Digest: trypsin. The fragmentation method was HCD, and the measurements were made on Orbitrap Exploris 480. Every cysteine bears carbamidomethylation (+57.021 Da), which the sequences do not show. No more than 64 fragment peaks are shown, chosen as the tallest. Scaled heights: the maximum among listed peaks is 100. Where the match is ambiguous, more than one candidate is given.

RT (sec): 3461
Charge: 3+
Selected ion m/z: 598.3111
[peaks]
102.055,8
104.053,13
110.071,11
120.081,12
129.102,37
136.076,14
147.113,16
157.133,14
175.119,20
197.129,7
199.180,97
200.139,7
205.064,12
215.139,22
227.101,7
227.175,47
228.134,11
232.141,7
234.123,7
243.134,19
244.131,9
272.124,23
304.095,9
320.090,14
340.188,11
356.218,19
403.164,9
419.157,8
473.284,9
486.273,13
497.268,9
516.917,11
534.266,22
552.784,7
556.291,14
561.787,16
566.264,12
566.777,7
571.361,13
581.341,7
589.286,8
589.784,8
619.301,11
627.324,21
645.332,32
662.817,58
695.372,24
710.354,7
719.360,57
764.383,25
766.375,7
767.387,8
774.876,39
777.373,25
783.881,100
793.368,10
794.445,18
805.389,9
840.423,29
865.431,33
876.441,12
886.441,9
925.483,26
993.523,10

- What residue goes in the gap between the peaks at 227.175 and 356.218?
  For a gap of 129.043, the match is glutamate (E), with residue mass 129.043.

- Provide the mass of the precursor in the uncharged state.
  Neutral mass: 1791.911 Da; formula: (m/z − 1.00728) × 3.

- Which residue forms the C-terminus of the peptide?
  Arginine (R).

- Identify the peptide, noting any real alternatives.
  LLELSDEKTHAFYAR (confident)

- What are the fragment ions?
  [(783.88, "y13++"), (199.18, "a2"), (662.82, "y11++"), (719.36, "y12++"), (227.18, "b2"), (774.88, "y13-H2O++"), (865.43, "y7"), (840.42, "y14++"), (764.38, "y6"), (215.14, "LE-CO internal"), (627.32, "y5"), (175.12, "y1"), (243.13, "LE internal"), (356.22, "b3"), (561.79, "y9++"), (136.08, "imm Y"), (556.29, "y4"), (120.08, "imm F"), (110.07, "imm H"), (619.30, "y10++"), (993.52, "y8"), (497.27, "y8++"), (102.06, "imm E"), (710.35, "y12-H2O++"), (552.78, "y9-H2O++")]
Likely co-fragmented peptide: M[Oxidation]GDVMGDLQGR (2+), giving b2 205.06, y2 232.14, b3 320.09, b4 419.16, y4 473.28, y6 645.33